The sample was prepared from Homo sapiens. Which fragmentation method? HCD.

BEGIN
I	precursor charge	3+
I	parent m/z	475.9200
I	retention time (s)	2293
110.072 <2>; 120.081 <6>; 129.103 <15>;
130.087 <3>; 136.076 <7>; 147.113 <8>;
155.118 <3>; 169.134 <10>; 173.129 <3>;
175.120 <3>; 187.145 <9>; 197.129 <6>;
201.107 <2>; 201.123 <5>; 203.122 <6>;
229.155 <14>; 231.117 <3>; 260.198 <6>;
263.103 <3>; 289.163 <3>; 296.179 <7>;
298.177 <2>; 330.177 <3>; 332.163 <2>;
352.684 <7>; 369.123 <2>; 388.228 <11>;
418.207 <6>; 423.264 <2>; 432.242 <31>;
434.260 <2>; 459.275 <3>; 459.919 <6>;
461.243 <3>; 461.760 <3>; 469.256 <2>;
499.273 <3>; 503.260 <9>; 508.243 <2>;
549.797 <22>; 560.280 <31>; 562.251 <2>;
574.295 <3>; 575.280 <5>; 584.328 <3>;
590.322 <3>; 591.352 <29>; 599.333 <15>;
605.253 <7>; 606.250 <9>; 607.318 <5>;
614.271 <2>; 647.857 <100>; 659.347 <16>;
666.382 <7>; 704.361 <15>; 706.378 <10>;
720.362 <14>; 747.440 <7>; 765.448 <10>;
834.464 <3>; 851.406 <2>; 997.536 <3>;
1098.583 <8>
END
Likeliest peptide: MPVTYKDPAYLK
Confidence: high, 99%
Modified residues: none | Precursor mass error: +0.6 ppm | Matched intensity: 59% | Bond coverage: 9 of 11 | From protein: Small ribosomal subunit protein bS18m (MRPS18C, Q9Y3D5) | Protein's organism: Homo sapiens
Marked peaks:
647.857 → y11++
432.242 → y11+++
591.352 → y5
549.797 → y9++
599.333 → y10++
129.103 → y1-H2O
704.361 → int. PVTYKD
169.134 → int. PV-CO
706.378 → y6
147.113 → y1
1098.583 → y9
136.076 → imm. Y
296.179 → y5++
418.207 → b7++
197.129 → int. PV
260.198 → y2
201.123 → int. VT
590.322 → y10-H2O++
499.273 → y8++
461.243 → int. PVTY
173.129 → int. VT-CO
130.087 → y1-NH3
997.536 → y8
298.177 → int. PVT
332.163 → int. PAY
423.264 → y3
508.243 → int. TYKD
201.107 → a2